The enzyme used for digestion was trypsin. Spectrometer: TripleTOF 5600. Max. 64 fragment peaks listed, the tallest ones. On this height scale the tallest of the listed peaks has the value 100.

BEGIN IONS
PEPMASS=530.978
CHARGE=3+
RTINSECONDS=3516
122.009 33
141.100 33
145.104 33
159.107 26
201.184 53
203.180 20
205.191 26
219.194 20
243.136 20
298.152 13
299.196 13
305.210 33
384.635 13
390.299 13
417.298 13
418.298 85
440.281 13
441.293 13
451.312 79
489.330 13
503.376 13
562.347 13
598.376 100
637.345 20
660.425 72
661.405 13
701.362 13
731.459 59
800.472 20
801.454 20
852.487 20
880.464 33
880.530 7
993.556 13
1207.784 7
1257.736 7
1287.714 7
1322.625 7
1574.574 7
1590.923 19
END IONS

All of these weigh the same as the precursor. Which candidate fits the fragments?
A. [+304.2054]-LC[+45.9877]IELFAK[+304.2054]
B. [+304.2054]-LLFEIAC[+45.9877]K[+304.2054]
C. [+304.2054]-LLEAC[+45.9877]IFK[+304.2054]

Choice C, [+304.2054]-LLEAC[+45.9877]IFK[+304.2054].

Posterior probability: 0.99
Fragment annotation: 451.312 is y1, 598.376 is y2, 418.298 is b1, 660.425 is b3, 731.459 is b4, 880.464 is b5, 993.556 is b6, 390.299 is a1, 1590.923 is parent, 243.136 is int(LE)